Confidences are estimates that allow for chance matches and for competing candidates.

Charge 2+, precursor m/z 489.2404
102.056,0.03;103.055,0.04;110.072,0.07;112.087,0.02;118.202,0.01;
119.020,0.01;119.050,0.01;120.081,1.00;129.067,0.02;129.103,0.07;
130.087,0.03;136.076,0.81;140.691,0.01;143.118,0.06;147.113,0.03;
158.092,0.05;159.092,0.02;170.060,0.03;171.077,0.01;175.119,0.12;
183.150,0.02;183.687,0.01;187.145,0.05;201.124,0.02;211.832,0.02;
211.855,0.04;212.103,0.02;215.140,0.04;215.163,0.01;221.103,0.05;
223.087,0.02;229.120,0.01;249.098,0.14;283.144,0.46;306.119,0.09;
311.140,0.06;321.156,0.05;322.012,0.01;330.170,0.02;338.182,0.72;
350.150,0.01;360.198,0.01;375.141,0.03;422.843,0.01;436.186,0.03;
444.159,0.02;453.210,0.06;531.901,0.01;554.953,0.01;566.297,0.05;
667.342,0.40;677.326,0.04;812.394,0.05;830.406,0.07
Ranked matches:
  FYTLDYR | confident, 99%
Molecular formula: C47H64N10O13
Monoisotopic mass: 976.4654 Da
Matched intensity: 79%
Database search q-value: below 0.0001
From protein: NAD-dependent malic enzyme 2 (maeA, P45868)
Measured neutral mass: 976.466 Da
Order not shown by the fragments: none
Assignments:
112.087	Imm-R-NH3
120.081	Imm-F
136.076	Imm-Y
158.092	y1-NH3
175.119	y1
187.145	TL-CO internal
201.124	LD-CO internal
215.140	TL internal
229.120	LD internal
283.144	a2
311.140	b2
321.156	y2-NH3
338.182	y2
436.186	y3-NH3
453.210	y3
566.297	y4
667.342	y5
812.394	y6-H2O
830.406	y6

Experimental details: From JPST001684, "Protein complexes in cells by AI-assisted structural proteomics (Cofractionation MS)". Origin (species): Bacillus subtilis subsp. subtilis str. 168. Experimental condition: strain: 168. Digestion enzyme: trypsin. Acquisition was done on Q Exactive.